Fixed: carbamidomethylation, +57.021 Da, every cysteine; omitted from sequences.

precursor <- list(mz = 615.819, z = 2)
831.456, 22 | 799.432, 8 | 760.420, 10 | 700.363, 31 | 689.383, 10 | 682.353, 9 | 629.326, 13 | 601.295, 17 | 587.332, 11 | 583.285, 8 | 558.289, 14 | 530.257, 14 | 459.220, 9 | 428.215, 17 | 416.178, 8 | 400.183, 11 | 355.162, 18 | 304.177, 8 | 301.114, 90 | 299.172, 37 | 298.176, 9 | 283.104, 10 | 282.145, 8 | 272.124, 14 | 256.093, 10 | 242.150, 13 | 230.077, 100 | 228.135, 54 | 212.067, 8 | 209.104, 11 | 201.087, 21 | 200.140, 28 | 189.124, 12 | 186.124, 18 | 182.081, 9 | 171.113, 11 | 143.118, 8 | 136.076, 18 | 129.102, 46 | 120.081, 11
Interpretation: DNAVAAGTDGKVI (highly likely, 90%)
Backbone bonds with an ion: 5 of 12
Specificity: one end was not made by the enzyme
Residues whose order the peaks leave open: D1-N2, G7-I13
What each peak is: 230.077: b2, 301.114: b3, 299.172: int. VAAG, 831.456: y9, 242.150: int. AVA, 400.183: b4, 689.383: y7, 760.420: y8, 283.104: b3-18, 212.067: b2-18

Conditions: The sample analysed here came from Caenorhabditis elegans. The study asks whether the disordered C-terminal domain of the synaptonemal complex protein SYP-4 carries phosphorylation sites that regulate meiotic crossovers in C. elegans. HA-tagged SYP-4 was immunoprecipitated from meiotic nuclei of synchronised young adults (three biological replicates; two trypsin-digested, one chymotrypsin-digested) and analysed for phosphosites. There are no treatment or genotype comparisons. Conditions of this sample: strain: syp-4::ha(ie29); gfp::cosa-1(meIs8); genotype: HA-tagged SYP-4, GFP-tagged COSA-1; material: meiotic nuclei from germline; time: young adult (48 hours after L1); medium: peptone-enriched nematode growth medium with E. coli OP50; treatment: bait: anti-HA antibody (SYP-4::HA); extract: anti-HA immunoprecipitation, in-gel digestion. Cleavage enzyme: chymotrypsin.